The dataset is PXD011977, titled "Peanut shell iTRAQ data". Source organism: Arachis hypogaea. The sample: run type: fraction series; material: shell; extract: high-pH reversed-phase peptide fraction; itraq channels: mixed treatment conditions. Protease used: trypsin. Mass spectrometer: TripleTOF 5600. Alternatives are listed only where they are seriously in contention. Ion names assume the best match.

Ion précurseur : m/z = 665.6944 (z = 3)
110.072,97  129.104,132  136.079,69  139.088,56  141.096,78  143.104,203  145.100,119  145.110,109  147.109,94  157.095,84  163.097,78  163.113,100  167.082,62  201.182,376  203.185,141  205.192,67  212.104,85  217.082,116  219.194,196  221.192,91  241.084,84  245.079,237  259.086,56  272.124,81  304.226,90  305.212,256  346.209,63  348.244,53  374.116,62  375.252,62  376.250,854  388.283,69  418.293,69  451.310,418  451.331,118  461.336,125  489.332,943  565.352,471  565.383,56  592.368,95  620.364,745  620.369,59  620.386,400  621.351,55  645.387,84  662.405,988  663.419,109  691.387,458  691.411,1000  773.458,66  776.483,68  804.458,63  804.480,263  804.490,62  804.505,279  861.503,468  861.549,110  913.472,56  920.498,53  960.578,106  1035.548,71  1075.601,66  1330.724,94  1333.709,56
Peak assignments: 451.31 -> y(1) +K(+304.21); 565.35 -> y(2) +N; 662.41 -> y(3) +P; 920.50 -> y(5) +EE; 376.25 -> b(1) +(+304.21)-A; 489.33 -> b(2) +I; 620.37 -> b(3) +M; 691.41 -> b(4) +A; 804.49 -> b(5) +I; 861.50 -> b(6) +G; 960.58 -> b(7) +V; 1075.60 -> b(8) +D; 1333.71 -> b(10) +EE; 645.39 -> y(3)-NH3; 773.46 -> y(4)-H2O; 461.34 -> a(2); 592.37 -> a(3); 157.10 -> internal GV; 272.12 -> internal GVD; 374.12 -> internal DEE; 305.21 -> cleaved tag
Best hit: (+304.21)-AIMAIGVDEEPNK(+304.21)
Reliability: very strong
Formula: C73[13C]14H147N21[15N]2O27S
Theoretical neutral mass: 1994.0968 Da